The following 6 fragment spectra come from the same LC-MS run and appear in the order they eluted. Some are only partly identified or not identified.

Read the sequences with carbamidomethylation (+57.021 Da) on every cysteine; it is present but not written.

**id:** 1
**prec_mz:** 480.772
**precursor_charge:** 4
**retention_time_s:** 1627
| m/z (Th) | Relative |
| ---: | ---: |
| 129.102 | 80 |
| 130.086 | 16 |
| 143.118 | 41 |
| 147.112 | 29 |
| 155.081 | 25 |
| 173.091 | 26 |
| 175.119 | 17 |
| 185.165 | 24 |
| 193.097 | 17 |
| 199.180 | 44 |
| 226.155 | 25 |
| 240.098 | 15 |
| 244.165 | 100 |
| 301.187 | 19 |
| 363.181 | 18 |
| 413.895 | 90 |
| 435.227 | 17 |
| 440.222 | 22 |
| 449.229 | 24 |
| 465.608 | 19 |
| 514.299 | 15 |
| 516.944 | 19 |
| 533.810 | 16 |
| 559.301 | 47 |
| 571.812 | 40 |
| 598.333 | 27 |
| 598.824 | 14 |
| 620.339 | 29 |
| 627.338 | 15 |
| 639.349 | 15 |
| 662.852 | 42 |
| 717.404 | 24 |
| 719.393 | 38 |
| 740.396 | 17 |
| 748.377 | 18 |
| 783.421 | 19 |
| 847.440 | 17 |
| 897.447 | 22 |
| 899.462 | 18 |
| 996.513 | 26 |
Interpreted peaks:
147.11	y1 +K
533.81	y8^2
598.33	y9^2 +E
662.85	y10^2 +E
719.39	y11^2 +L
783.42	y12^2 +Q
129.10	y1-H2O
130.09	y1-NH3
199.18	a2
Candidate: LIQQLEEERIQHQKK
ID confidence: 0.99

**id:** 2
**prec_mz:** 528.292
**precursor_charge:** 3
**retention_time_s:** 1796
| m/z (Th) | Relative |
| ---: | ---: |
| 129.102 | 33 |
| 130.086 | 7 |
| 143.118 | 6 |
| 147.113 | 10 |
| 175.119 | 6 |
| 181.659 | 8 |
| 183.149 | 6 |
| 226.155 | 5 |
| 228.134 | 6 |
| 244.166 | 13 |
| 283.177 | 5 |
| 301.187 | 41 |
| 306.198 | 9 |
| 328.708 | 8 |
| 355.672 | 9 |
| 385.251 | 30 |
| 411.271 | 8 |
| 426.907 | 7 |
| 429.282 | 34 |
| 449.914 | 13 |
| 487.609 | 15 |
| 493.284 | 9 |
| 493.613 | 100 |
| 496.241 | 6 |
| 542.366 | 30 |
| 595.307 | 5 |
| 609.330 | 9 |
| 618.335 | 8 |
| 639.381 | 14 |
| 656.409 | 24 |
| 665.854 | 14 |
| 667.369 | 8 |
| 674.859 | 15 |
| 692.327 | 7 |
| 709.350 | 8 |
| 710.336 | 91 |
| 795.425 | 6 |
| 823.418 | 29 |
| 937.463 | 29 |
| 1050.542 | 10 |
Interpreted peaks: none
Candidate: unassigned

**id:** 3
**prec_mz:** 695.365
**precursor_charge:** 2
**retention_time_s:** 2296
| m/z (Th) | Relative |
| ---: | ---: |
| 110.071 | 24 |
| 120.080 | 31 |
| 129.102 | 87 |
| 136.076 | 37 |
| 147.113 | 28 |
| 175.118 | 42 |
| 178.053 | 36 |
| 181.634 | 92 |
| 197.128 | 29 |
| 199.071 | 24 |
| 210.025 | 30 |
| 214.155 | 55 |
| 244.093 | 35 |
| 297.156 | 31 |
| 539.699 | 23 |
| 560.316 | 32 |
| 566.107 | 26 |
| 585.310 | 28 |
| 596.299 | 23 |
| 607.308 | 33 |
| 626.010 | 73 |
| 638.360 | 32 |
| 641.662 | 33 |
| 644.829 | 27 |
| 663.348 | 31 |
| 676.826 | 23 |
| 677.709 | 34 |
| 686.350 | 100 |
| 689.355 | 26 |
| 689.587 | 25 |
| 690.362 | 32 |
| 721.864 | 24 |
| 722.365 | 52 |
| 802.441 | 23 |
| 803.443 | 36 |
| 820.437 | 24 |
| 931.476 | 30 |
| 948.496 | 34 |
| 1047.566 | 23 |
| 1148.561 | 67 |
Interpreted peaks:
147.11	y1 +K
820.44	y8
948.50	y9 +Q
1047.57	y10 +V
244.09	b2 +EN
129.10	y1-H2O
931.48	y9-NH3
686.35	precursor-H2O^2
Candidate: ENVVQSVTSVAEK
ID confidence: 0.75
Other possibilities: something unlisted (0.25)

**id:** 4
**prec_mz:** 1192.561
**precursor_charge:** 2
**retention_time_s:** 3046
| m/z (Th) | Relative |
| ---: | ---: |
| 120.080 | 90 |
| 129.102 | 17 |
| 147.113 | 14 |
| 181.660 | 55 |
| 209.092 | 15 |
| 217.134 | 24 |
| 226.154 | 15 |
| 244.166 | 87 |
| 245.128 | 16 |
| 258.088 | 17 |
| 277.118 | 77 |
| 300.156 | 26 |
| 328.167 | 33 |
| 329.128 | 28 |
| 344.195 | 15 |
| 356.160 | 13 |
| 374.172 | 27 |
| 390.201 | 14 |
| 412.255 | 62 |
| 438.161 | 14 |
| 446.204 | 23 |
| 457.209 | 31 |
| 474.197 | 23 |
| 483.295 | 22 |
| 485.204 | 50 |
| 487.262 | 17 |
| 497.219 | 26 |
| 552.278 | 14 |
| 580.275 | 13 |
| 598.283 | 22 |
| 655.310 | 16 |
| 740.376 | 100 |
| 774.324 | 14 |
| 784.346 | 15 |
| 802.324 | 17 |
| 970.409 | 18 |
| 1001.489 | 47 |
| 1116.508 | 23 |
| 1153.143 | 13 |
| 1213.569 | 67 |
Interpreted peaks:
147.11	y1 +K
244.17	y2 +P
412.26	y4 +PA
483.30	y5 +A
740.38	y7 +PC
1001.49	y10 +GGF
374.17	b3 +EPF
129.10	y1-H2O
226.15	y2-H2O
209.09	b2-H2O
356.16	b3-H2O
485.20	b4-H2O
598.28	b5-H2O
655.31	b6-H2O
784.35	b7-H2O
217.13	internal-PF-CO
245.13	internal-PF
277.12	internal-FE
300.16	internal-ELG
329.13	internal-PCA
390.20	internal-FEL
497.22	internal-PCAPA
120.08	immonium F
Candidate: EPFELGELEQPNGGFPCAPAPK
ID confidence: 0.90

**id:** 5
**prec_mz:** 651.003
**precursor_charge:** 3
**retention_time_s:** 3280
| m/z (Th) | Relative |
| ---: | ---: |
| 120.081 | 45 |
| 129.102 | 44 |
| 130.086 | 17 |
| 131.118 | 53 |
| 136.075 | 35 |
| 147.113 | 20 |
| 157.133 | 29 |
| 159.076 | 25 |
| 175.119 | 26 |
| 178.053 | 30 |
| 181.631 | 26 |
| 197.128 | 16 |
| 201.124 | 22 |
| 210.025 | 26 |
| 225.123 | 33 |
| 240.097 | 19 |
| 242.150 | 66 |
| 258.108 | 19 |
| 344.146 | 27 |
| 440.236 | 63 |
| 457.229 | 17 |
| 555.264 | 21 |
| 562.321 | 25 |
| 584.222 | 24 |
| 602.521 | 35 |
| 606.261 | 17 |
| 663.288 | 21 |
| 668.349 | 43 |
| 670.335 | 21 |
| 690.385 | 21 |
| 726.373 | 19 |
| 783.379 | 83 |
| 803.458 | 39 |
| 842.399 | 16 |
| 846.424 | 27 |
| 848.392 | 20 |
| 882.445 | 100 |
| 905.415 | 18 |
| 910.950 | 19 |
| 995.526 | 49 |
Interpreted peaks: none
Candidate: unknown
Part of the spectrum fits: LQQELDDLLVDLDHQR, charge 3, m/z 650.67; its peaks: y1 175.12, b2 242.15, y3 440.24, y4 555.26, y5 668.35, y6 783.38, y7 882.45, y8 995.53

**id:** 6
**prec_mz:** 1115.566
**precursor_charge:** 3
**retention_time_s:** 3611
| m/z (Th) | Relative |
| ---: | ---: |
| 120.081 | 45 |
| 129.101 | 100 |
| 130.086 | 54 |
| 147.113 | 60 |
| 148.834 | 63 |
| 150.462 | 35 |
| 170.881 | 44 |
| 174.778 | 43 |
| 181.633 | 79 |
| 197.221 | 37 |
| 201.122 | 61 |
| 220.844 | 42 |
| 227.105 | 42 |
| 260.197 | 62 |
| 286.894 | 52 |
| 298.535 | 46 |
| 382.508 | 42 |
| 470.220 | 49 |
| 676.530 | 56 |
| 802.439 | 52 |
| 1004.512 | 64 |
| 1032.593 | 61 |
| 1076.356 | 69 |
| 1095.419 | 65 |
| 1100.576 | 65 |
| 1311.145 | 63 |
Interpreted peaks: none
Candidate: unknown

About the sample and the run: The biological material was derived from Mus musculus. Conditions of this sample: material: keratinocytes; genotype: Cre-inducible TurboID-MAP3K1 transgenic. The peptides come from proteins digested with trypsin. Instrument used: Orbitrap Eclipse. Fragmentation used: HCD.